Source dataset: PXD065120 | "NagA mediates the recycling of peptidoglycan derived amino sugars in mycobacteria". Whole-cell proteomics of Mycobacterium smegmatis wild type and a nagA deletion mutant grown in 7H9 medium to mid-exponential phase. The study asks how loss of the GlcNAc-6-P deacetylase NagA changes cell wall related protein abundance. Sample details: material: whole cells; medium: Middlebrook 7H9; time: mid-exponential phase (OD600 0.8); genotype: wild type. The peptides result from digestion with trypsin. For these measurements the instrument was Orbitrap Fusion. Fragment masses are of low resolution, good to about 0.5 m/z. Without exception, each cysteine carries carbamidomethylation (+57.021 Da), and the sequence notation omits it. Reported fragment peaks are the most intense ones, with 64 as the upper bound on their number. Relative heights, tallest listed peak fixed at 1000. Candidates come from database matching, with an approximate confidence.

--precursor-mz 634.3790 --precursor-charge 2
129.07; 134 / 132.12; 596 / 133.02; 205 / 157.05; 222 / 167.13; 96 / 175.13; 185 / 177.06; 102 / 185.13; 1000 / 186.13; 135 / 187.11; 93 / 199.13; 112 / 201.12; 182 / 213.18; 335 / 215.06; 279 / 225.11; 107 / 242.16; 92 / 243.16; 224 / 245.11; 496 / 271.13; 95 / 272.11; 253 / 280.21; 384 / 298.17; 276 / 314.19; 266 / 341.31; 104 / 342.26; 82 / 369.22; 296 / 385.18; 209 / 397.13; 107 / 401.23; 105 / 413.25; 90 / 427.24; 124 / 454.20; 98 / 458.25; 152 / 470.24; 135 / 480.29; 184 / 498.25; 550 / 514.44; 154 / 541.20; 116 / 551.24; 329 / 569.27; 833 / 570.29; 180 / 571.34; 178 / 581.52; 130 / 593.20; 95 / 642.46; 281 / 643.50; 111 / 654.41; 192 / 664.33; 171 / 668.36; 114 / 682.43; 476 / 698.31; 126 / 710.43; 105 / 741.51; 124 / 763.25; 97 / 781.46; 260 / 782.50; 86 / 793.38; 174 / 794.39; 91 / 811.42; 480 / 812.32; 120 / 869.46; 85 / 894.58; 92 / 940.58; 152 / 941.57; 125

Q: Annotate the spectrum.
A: {"132.12": "y_1+", "185.13": "a_2+", "213.18": "b_2+", "245.11": "y_2+", "369.22": "a_4+", "397.13": "b_4+", "581.52": "b_6+", "710.43": "b_7+", "781.46": "b_8+", "782.50": "b_8+ M+1", "894.58": "b_9+", "940.58": "y_9-H2O+"}

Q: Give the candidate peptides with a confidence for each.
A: VLPSIAEAIELI (secure, 99%)

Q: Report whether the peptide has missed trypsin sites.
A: No, none.

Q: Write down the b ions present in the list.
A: b2, b4, b6, b7, b8 and b9.